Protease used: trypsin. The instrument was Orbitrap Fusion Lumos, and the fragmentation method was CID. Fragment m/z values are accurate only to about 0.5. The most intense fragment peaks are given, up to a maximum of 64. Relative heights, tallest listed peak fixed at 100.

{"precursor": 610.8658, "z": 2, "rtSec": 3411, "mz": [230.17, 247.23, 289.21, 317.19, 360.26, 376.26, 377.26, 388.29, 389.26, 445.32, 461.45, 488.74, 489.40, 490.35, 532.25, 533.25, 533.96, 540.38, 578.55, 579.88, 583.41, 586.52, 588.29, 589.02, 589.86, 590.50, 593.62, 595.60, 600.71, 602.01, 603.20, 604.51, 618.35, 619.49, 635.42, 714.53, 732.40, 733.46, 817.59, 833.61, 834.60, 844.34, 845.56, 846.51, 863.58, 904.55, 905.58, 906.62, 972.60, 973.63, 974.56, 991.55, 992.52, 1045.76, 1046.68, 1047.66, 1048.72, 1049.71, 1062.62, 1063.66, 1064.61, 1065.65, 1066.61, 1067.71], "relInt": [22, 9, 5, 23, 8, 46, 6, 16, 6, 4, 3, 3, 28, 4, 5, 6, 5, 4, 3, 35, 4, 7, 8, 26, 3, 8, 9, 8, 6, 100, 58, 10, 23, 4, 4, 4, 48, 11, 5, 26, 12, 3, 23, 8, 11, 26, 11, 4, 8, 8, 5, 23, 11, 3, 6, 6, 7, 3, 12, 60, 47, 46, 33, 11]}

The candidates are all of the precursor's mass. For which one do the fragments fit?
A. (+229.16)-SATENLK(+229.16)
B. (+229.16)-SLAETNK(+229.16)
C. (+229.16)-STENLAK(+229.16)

A - (+229.16)-SATENLK(+229.16). In terms of matched b and y ions, the counts are 10 for A, 6 for B and 4 for C.

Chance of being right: 95%
Fragment matches:
mz,ion
602.01,p-H2O^2+
732.40,y4 or b5
376.26,y1
489.40,y2 or b3
833.61,y5
904.55,y6
845.56,b6
618.35,b4
317.19,b1
388.29,b2
834.60,y5 13C
905.58,y6 13C
846.51,b6 13C
360.26,a2
389.26,b2 13C
377.26,y1 13C
289.21,a1
619.49,b4 13C
461.45,a3